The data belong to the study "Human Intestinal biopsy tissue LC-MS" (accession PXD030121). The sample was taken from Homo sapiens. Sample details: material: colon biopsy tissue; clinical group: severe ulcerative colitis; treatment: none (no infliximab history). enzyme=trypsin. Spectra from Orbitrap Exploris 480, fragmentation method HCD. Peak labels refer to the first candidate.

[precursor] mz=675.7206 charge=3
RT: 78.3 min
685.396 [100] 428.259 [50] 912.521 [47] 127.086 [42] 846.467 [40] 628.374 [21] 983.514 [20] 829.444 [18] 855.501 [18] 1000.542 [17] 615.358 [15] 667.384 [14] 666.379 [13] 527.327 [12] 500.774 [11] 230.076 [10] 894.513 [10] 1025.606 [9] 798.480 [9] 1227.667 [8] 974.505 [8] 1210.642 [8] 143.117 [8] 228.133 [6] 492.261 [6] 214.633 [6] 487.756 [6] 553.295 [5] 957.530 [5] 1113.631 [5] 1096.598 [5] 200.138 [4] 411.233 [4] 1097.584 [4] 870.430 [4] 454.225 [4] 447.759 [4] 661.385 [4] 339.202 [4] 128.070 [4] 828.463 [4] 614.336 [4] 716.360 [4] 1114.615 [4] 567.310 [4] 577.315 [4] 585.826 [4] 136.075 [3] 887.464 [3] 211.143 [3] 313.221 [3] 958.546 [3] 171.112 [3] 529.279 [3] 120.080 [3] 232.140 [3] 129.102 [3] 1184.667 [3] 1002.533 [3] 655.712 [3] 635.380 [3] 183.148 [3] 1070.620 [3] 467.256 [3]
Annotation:
mz,ion
232.140,y2
428.259,y4
214.633,y4^2+
527.327,y5
628.374,y6
685.396,y7
798.480,y8
855.501,y9
912.521,y10
1025.606,y11
211.143,b2
567.310,b5
666.379,b6
829.444,b7
1000.542,b8
500.774,b8^2+
1113.631,b9
585.826,b10^2+
1227.667,b11
614.336,b11^2+
411.233,y4-NH3
667.384,y7-H2O
894.513,y10-H2O
447.759,y10-H2O^2+
983.514,b8-NH3
492.261,b8-NH3^2+
1096.598,b9-NH3
577.315,b10-NH3^2+
1210.642,b11-NH3
183.148,a2
143.117,int IG-CO
171.112,int IG
228.133,int IGG
339.202,int PLQ
454.225,int PLQD
553.295,int PLQDV
716.360,int PLQDVY
136.075,immonium Y
Assignment: LPLQDVYK[+43.0058]IGGIGTVPVGR
Chance of being right: 90%
Precursor error: -0.9 ppm | Backbone bonds with an ion: 13 of 18 | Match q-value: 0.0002 | Order not shown by the fragments: L1-P2, L3-D5, P16-V17, G18-R19